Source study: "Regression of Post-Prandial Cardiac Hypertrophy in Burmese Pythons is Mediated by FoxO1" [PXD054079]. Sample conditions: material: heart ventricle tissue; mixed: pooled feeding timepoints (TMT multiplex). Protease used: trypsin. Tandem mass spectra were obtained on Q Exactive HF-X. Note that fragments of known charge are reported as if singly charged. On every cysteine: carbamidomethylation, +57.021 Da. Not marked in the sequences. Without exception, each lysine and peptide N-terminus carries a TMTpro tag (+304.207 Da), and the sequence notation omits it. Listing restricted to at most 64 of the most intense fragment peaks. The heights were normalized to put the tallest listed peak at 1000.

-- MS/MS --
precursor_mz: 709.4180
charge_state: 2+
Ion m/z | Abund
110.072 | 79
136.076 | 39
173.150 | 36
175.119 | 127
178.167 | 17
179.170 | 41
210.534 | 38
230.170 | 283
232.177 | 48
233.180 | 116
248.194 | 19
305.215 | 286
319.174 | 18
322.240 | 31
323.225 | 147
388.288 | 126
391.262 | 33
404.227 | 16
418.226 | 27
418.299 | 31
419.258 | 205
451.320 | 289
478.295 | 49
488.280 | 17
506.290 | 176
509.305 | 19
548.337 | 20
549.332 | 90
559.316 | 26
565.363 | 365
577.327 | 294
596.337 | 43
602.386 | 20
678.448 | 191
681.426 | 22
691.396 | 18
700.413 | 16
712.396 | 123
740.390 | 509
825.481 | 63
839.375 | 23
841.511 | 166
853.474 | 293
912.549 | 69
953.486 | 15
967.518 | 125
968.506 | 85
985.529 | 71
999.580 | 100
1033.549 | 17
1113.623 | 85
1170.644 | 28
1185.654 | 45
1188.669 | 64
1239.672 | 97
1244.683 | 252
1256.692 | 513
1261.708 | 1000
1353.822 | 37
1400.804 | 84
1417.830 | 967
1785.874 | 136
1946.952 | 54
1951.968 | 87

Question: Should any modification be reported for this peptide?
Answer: Negative.

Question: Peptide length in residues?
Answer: The peptide is 7 residues long.

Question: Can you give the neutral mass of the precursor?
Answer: By the relation M = (m/z − 1.00728) × 2, M is 1416.821 Da.

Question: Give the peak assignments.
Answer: 136.08 imm(Y), 305.22 whole tag, 391.26 a1, 419.26 b1, 451.32 y1, 478.30 a2, 488.28 b2-H2O, 506.29 b2, 548.34 y2-NH3, 549.33 a3, 559.32 b3-H2O, 565.36 y2, 577.33 b3, 678.45 y3, 700.41 p-H2O²⁺, 712.40 a4, 740.39 b4, 825.48 a5, 841.51 y4, 853.47 b5, 912.55 y5, 967.52 b6, 968.51 b6+i, 999.58 y6, 1417.83 p

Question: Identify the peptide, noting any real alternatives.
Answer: NSAYINK
Posterior probability: 0.99
Alternative assignments: n/a

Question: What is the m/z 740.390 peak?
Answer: That peak, m/z 740.390, is b4: the first 4 residues (NSAY), charge 1+.

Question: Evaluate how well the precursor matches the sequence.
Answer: Calculated m/z 709.4184 implies an error of -0.5 ppm.

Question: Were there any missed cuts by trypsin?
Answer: Zero.

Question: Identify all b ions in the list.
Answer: b1, b2, b3, b4, b5 and b6.